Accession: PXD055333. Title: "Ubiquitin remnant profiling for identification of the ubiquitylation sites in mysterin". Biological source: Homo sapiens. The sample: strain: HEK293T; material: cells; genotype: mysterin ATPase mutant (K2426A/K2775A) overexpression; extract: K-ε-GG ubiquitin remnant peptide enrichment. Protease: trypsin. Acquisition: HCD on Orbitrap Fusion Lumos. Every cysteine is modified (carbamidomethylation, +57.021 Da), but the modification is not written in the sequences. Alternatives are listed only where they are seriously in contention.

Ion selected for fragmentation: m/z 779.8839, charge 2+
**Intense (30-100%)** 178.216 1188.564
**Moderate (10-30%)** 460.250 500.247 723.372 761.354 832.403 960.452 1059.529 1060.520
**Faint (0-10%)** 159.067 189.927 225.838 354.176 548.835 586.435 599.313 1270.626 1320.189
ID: K(gg)QEVQAWDGEVR (confidence 99%)
Molecular formula: C66H103N21O23
Monoisotopic mass: 1557.7536 Da
Mass error: -0.2 ppm
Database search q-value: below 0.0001
Source protein: Ubiquitin carboxyl-terminal hydrolase 5 (USP5, P45974)
Position in protein: 163-174
Neutral mass: 1557.753 Da
Residues whose order the peaks leave open: K1-Q2, W7-D8, G9-R12
Matched peaks:
y10 1188.564
y8 960.452
y6 761.354
y4 460.250
y9 1059.529
y7 832.403
b3 500.247
b2-NH3 354.176
b4 599.313